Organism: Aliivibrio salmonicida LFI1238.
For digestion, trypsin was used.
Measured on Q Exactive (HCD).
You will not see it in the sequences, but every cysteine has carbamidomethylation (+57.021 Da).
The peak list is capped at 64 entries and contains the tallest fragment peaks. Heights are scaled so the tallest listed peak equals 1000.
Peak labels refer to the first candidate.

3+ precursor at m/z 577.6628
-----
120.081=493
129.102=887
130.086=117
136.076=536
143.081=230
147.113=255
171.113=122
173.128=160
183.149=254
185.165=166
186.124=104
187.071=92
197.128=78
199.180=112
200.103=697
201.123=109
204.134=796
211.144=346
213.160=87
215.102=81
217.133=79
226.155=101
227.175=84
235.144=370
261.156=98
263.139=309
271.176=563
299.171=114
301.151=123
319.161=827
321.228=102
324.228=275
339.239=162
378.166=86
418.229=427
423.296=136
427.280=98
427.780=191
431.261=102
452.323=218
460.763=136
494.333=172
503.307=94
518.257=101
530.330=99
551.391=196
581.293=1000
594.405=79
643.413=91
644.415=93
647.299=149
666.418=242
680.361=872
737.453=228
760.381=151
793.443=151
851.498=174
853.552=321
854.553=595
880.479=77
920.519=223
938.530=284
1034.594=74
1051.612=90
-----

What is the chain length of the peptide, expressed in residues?
Peptide length = 16 residues.

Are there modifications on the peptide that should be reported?
Negative.

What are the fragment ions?
581.293 (y5); 129.102 (y1-H2O); 680.361 (y6); 319.161 (y3); 204.134 (y2); 136.076 (Y immonium); 418.229 (y4); 235.144 (int. VY-CO); 211.144 (int. PI); 263.139 (int. VY); 938.530 (b9); 324.228 (int. PIL); 147.113 (y1); 183.149 (int. PI-CO); 666.418 (b6); 737.453 (b7); 920.519 (b9-H2O); 452.323 (b4); 551.391 (b5); 851.498 (b8); 185.165 (int. LV-CO); 339.239 (b3); 173.128 (int. SL-CO); 793.443 (y7); 423.296 (int. PILV); 460.763 (b9-H2O 2+); 301.151 (y3-H2O); 130.086 (y1-NH3); 199.180 (int. IL-CO); 201.123 (int. SL); 186.124 (y2-H2O); 321.228 (b3-H2O); 226.155 (b2); 187.071 (int. DA); 1051.612 (b10); 213.160 (int. LV); 378.166 (int. YVD); 227.175 (int. IL); 215.102 (int. VD); 880.479 (y8); 1034.594 (b10-NH3)

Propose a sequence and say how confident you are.
KPILVDANSLVYVDGK, 99%

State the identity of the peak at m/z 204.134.
The signal at m/z 204.134 is annotated y2: the last 2 residues (GK), charge 1+.

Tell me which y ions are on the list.
y1, y2, y3, y4, y5, y6, y7 and y8.

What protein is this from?
beta-lactamase (VSAL_I1214, B6EJN4), residues 55 to 70.

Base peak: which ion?
m/z 581.293 = y5; the last 5 residues (YVDGK), charge 1+.